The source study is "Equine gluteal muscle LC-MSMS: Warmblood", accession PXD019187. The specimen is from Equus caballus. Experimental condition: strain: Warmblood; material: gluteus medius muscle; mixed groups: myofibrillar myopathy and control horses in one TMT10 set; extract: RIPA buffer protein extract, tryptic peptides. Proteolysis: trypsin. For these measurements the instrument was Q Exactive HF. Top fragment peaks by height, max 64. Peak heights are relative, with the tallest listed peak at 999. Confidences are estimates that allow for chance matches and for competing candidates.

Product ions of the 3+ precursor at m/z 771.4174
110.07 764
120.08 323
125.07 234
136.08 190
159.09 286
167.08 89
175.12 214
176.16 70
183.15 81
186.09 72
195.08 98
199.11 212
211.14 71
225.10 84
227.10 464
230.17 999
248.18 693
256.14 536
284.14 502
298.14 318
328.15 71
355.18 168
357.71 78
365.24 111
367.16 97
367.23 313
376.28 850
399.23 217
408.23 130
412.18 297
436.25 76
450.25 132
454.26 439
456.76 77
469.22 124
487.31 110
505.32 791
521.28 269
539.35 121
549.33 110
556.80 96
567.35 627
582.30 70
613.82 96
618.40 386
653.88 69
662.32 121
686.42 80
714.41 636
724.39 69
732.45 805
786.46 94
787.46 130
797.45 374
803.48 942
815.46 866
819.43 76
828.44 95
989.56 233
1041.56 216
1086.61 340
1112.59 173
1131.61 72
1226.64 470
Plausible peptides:
  [TMT6plex]-HSIFTPEANPWANLEK[TMT6plex] [high]
Calculated mass: 2311.2367 Da; Mass error: -2.7 ppm; Share of listed intensity explained: 85%; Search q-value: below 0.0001; From protein: Plasminogen (PLG, P80010); Organism: Equus caballus
Identified fragments: 376.28: y1, 505.32: y2, 618.40: y3, 732.45: y4, 803.48: y5, 989.56: y6, 1086.61: y7, 367.23: b1, 454.26: b2, 567.35: b3, 714.41: b4, 357.71: b4++, 815.46: b5, 408.23: b5++, 456.76: b6++, 1041.56: b7, 521.28: b7++, 1112.59: b8, 556.80: b8++, 1226.64: b9, 613.82: b9++, 487.31: y2-H2O, 786.46: y5-NH3, 436.25: b2-H2O, 549.33: b3-H2O, 797.45: b5-H2O, 399.23: b5-H2O++, 539.35: a3, 686.42: a4, 787.46: a5, 186.09: int AN, 199.11: int TP, 227.10: int PE, 256.14: int PW-CO, 284.14: int PW, 298.14: int PEA, 328.15: int TPE, 355.18: int PWA, 412.18: int PEAN, 469.22: int ANPW, 582.30: int PWANL, 110.07: H immonium, 120.08: F immonium, 159.09: W immonium, 230.17: whole tag